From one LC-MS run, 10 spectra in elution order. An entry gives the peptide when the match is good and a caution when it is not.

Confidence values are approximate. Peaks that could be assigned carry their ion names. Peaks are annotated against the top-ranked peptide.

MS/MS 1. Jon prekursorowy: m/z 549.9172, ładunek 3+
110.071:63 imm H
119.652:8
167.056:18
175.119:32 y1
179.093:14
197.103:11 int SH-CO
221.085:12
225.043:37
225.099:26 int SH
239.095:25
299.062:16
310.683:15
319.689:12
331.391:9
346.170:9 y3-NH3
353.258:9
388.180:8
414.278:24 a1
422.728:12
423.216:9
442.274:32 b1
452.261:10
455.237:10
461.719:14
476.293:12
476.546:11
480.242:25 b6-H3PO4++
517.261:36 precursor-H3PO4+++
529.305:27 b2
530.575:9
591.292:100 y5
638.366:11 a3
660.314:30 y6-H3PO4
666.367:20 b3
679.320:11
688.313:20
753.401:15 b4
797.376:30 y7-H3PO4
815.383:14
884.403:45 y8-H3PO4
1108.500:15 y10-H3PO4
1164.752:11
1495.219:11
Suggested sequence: (+304.21)-HSHSHS(+79.97)PMSTR
Match confidence: 0.99
Next best: none close

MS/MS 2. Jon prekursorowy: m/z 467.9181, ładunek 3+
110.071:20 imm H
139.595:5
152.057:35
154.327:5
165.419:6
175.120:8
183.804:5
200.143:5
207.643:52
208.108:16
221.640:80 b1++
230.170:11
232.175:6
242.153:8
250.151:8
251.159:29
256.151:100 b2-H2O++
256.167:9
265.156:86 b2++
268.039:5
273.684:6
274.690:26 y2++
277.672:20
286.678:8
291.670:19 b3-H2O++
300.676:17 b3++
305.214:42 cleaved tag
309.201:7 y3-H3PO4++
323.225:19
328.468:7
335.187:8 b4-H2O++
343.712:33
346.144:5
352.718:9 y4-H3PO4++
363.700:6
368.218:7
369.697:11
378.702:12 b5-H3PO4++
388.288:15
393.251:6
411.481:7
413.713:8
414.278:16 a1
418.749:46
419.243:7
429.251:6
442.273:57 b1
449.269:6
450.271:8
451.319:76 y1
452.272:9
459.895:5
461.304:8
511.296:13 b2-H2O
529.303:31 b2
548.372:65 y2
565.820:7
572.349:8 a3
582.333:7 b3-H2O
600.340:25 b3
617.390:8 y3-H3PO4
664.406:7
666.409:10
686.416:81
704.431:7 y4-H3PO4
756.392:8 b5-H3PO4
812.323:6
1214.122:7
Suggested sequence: (+304.21)-HSASS(+79.97)PK(+304.21)
Match confidence: 0.90
Next best: (+304.21)-HSAS(+79.97)SPK(+304.21) [0.05]
Localization is not certain.

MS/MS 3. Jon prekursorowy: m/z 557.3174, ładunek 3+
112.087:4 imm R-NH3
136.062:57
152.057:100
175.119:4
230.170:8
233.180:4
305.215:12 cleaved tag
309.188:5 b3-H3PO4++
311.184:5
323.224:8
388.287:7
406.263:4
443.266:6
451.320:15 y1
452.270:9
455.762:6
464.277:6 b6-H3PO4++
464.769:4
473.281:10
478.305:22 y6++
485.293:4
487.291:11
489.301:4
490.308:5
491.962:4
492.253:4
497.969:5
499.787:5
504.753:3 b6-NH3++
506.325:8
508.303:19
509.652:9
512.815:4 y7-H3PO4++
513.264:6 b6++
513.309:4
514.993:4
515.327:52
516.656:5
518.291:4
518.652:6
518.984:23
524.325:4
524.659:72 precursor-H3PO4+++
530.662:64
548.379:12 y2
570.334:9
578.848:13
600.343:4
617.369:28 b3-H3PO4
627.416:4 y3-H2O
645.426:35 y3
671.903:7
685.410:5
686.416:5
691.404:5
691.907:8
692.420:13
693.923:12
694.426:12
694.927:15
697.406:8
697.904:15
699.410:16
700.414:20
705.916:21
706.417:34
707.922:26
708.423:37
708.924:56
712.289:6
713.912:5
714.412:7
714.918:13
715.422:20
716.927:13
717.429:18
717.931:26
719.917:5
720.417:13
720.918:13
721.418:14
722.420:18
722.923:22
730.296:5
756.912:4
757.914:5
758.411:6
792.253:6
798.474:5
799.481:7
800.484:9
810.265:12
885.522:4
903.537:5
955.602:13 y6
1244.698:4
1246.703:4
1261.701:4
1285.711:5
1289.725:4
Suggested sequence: (+304.21)-SRS(+79.97)PGRPPK(+304.21)
Match confidence: 0.95
Next best: none close

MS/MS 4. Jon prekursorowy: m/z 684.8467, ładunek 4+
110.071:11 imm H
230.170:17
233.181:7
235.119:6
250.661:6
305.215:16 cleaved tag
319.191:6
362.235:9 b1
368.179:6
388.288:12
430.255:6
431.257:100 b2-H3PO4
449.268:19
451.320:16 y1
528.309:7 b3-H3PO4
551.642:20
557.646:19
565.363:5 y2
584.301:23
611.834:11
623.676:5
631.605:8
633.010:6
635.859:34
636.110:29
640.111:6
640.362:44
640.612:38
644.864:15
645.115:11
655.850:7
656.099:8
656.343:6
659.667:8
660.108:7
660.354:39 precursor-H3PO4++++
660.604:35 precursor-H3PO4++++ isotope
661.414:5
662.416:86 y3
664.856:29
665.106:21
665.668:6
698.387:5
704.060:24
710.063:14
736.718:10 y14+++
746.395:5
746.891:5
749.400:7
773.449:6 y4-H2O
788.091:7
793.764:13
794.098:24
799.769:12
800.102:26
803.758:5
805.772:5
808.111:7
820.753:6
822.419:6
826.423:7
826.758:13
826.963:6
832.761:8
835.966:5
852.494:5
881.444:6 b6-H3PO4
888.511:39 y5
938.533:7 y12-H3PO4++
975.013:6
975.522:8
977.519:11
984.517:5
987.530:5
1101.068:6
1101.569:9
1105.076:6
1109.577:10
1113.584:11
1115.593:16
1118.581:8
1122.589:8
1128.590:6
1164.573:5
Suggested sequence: (+304.21)-GS(+79.97)PHSEGGK(+304.21)RS(+79.97)PEPNK(+304.21)
Match confidence: 0.85
Next best: (+304.21)-GSPHS(+79.97)EGGK(+304.21)RS(+79.97)PEPNK(+304.21) [0.10]
Localization is not certain.

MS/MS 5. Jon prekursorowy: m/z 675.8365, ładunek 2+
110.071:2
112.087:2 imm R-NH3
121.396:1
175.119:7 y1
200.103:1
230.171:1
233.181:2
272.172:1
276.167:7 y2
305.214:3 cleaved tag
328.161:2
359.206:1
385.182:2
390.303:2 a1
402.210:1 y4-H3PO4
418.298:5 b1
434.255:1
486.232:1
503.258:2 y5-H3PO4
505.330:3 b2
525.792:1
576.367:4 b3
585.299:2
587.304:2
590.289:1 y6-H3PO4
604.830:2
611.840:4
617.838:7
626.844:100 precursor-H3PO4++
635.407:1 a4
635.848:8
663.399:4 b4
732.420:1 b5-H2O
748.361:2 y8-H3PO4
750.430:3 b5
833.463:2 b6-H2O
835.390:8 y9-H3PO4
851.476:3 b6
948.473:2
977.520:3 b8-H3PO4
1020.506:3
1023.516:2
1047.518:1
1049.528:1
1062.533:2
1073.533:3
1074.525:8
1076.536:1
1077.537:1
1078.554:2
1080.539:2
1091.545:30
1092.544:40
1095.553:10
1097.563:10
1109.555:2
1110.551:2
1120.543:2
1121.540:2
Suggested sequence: (+304.21)-LSASSTGS(+79.97)TR
Match confidence: 0.95
Next best: none close

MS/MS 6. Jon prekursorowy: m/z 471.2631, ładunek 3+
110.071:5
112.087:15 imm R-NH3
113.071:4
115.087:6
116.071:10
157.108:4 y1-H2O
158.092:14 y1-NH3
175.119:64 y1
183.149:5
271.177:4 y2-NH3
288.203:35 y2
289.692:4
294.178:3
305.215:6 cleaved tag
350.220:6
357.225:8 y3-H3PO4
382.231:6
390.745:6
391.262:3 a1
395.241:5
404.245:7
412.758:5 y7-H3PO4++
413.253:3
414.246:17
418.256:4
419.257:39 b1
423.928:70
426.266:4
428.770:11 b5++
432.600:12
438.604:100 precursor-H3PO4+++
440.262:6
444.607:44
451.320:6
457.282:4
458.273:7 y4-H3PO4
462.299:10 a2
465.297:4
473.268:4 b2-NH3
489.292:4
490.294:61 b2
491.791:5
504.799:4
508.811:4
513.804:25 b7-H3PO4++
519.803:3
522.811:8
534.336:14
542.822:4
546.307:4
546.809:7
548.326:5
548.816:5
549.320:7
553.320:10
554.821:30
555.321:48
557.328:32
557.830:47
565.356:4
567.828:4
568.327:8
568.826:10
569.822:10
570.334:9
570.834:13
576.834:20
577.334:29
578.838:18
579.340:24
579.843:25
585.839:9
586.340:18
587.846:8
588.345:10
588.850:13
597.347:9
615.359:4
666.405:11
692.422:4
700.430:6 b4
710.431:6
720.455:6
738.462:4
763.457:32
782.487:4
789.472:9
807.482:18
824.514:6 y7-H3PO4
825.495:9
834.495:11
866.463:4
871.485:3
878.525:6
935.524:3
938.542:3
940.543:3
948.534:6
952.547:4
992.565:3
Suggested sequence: (+304.21)-NAPLRTS(+79.97)IR
Match confidence: 0.95
Next best: none close

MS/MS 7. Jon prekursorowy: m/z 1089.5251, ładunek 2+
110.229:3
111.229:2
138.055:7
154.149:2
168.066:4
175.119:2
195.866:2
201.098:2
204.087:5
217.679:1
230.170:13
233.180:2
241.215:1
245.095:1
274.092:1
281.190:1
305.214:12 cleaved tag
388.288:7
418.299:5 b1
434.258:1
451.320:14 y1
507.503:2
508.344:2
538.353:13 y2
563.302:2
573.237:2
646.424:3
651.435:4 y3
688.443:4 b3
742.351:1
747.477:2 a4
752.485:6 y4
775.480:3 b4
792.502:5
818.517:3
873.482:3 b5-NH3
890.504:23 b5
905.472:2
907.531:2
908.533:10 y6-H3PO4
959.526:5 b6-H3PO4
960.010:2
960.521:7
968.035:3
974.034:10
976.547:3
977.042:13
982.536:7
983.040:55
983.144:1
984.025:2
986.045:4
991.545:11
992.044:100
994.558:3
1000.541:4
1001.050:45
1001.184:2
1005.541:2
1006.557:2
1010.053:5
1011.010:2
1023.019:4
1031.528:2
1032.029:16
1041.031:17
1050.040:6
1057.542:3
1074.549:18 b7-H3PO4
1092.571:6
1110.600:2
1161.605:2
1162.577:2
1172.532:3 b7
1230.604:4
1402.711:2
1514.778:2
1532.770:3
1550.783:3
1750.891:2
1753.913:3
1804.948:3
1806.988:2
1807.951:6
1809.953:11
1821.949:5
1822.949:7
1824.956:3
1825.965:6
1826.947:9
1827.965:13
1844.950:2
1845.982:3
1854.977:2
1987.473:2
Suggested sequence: (+304.21)-LNRSDS(+79.97)DSS(+79.97)TLSK(+304.21)
Match confidence: 0.60
Next best: (+304.21)-LNRSDS(+79.97)DS(+79.97)STLSK(+304.21) [0.35]
Localization is not certain.

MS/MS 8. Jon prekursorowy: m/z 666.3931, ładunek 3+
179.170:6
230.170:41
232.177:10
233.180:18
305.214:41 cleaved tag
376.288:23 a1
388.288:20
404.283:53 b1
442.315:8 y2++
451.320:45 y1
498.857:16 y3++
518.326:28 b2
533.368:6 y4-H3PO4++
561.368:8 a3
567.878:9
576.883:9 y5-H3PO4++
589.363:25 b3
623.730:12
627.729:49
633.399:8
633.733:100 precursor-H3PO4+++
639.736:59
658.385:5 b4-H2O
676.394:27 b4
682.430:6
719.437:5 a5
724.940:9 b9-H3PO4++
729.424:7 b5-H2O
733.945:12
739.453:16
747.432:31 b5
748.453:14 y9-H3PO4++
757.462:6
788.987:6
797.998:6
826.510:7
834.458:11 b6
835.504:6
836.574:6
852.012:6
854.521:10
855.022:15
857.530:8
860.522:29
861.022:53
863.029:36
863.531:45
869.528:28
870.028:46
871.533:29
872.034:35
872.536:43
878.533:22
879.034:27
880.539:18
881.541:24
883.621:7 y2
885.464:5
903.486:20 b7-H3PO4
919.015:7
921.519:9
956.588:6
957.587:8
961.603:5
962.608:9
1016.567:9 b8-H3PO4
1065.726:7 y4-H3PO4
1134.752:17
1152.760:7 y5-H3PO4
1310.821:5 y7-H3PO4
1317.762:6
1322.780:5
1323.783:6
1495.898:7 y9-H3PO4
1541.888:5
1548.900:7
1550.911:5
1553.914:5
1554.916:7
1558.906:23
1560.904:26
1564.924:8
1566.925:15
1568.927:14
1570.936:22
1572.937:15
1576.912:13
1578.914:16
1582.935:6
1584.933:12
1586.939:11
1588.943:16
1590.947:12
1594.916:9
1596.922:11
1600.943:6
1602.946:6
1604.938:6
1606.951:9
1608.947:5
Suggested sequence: (+304.21)-VNASASS(+79.97)LK(+304.21)K(+304.21)
Match confidence: 0.98
Next best: none close

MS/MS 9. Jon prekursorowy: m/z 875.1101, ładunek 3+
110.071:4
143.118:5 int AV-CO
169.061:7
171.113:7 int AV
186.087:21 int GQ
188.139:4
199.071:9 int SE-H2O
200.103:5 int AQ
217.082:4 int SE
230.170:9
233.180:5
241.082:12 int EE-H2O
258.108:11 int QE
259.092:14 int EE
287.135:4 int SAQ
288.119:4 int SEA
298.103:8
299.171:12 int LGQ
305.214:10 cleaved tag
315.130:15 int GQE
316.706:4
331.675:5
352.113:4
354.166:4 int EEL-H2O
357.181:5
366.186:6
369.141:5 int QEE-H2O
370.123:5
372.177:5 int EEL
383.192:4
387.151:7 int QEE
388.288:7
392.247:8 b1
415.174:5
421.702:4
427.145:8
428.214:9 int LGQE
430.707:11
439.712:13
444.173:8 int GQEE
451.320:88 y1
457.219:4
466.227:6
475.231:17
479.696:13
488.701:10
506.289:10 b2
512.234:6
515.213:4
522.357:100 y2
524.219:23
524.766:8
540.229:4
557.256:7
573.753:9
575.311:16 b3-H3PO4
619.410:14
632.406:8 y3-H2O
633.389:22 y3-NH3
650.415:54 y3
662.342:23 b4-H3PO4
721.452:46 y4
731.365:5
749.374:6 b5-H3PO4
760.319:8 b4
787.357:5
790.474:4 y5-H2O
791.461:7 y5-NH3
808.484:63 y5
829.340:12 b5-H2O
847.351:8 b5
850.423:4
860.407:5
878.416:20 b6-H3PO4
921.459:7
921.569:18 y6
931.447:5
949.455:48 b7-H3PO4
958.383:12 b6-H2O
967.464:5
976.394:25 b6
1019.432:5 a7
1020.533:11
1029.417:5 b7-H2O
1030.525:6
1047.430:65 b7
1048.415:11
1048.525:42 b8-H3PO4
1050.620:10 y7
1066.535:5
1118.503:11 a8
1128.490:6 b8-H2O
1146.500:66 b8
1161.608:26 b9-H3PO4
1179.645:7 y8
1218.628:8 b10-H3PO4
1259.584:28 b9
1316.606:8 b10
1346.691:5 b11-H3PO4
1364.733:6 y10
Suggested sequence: (+304.21)-SNS(+79.97)SSEAVLGQEELSAQAK(+304.21)
Match confidence: 0.95
Next best: none close

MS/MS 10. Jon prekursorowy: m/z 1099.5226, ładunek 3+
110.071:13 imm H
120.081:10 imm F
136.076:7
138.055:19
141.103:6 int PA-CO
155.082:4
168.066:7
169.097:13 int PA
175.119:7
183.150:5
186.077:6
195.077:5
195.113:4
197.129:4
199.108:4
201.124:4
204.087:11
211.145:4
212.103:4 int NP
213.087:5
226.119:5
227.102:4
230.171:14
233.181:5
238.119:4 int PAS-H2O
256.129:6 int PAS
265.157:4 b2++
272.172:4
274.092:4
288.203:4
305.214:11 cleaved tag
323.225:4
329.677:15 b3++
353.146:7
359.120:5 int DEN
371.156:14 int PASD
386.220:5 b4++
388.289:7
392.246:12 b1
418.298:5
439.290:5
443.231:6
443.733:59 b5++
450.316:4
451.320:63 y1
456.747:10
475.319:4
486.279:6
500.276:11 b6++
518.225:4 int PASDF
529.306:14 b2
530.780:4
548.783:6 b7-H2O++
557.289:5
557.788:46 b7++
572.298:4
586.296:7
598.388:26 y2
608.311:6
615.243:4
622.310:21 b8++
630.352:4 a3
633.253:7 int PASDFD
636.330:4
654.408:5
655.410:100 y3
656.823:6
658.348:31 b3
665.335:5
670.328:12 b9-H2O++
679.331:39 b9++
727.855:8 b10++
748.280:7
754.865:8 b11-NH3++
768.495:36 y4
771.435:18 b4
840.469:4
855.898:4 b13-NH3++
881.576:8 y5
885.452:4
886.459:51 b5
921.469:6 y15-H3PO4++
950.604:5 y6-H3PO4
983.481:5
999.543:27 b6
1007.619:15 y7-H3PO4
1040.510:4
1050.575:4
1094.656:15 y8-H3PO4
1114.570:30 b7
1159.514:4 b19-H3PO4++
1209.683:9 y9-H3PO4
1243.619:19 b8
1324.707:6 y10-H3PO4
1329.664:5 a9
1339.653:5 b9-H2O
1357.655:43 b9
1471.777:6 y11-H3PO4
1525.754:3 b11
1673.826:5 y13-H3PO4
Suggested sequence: (+304.21)-SHELDIDENPASDFDDSGS(+79.97)LLGFK(+304.21)
Match confidence: 0.98
Next best: none close

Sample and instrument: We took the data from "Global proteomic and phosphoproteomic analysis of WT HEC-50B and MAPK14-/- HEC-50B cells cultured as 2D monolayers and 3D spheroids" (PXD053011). Sample origin: Homo sapiens. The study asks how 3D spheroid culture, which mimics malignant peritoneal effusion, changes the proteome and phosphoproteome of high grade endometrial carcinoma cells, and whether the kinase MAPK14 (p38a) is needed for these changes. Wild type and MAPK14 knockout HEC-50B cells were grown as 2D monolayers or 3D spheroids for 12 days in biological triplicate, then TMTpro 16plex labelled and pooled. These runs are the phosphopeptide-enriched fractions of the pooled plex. Sample details: strain: HEC-50B; material: cells; time: 12 days culture; extract: phosphopeptides (Fe-NTA enrichment); mixed conditions: wild type and MAPK14 knockout, 2D monolayer and 3D spheroid; fraction: 2. Enzymatic digestion was performed using trypsin. For these measurements the instrument was Orbitrap Exploris 480 and fragmentation was done by HCD.